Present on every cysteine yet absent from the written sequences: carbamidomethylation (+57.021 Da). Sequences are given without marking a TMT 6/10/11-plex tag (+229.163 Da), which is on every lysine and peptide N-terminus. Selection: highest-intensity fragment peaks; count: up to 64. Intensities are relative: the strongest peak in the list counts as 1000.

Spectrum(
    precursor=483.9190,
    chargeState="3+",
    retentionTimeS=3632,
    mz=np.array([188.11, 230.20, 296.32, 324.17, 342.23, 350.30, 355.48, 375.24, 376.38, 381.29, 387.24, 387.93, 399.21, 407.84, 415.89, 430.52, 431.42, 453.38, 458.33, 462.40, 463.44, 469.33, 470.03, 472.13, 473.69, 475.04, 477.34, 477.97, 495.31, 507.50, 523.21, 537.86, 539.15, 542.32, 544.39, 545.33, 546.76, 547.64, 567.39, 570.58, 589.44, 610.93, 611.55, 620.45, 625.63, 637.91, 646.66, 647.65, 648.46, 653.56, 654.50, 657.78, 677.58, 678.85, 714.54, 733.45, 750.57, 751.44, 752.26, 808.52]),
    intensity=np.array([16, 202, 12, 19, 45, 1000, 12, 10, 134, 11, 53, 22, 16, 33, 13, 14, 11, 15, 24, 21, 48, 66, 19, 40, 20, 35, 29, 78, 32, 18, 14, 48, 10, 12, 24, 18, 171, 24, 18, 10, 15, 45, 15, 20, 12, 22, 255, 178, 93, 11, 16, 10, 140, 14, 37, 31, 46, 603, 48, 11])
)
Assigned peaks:
m/z 376.38: y1
m/z 620.45: y3
m/z 677.58: y4
m/z 407.84: y5²⁺
m/z 458.33: y6²⁺
m/z 387.24: b5²⁺
m/z 537.86: b8²⁺
Top hit: SMSTDGLMK and a sodium ion in place of a proton (+21.982 Da), position not fixed by the fragments
Match confidence: 40%
Observed mass: 1448.735 Da

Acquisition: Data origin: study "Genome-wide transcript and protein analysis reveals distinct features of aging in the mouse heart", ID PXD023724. Taxon: Mus musculus. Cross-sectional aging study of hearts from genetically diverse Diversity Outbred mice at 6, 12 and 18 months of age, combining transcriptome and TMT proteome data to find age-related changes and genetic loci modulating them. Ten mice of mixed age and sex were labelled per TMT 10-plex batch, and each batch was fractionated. Recorded for this sample: strain: Diversity Outbred; material: heart; mixed in run: 10 mice of ages 6, 12 and 18 months, both sexes. The digesting enzyme was trypsin. The peptide ions were fragmented by CID; the mass spectrometer was Orbitrap Fusion. Fragment tolerance: 0.5 m/z.